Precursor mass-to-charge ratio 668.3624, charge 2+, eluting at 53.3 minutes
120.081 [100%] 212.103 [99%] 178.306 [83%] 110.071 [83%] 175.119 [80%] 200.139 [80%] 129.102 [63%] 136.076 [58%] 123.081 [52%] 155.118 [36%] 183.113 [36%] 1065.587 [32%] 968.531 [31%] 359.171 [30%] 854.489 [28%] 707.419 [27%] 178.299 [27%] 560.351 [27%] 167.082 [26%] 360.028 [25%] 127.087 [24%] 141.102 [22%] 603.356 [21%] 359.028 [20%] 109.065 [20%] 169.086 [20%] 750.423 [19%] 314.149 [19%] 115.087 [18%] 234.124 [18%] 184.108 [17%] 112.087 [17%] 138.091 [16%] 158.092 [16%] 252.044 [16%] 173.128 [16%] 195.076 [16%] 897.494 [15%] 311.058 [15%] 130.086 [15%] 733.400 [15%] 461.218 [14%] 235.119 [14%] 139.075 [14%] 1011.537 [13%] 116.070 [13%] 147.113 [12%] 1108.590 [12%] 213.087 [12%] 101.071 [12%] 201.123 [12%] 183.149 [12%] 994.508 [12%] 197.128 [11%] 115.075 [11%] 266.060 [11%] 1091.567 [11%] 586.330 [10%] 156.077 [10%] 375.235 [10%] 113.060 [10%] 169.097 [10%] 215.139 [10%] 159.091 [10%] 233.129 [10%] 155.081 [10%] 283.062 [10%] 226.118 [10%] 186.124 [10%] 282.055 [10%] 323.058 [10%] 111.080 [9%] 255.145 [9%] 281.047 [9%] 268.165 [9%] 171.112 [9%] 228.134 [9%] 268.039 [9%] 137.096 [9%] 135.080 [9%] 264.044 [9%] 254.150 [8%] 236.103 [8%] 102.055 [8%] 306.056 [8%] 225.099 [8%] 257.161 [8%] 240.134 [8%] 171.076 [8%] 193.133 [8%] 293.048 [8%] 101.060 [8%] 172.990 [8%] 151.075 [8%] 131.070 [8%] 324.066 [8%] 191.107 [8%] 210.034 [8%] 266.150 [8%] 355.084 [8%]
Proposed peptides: {"NLPNFFGK(carb)TVR": "90%"}
Modifications: carbamylation on K8; Calculated monoisotopic mass: 1334.7095 Da; Error: +0.5 ppm; Cleavages seen: 7 of 10; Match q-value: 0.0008; Observed mass: 1334.710 Da; Residues whose order the peaks leave open: N1-L2, G7-K8, T9-V10
Fragment ions:
y1 175.119
y3 375.235
y5 603.356
y6 750.423
y7 897.494
y8 1011.537
y9 1108.590
b2 228.134
y1-NH3 158.092
y2-NH3 257.161
y5-NH3 586.330
y6-NH3 733.400
y8-NH3 994.508
y9-NH3 1091.567
a2 200.139
int. PNF 359.171
immonium R-NH3 112.087
immonium F 120.081

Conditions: Sample origin: Scylla paramamosain. Protein cleavage by trypsin. Measured on Orbitrap Fusion Lumos (HCD).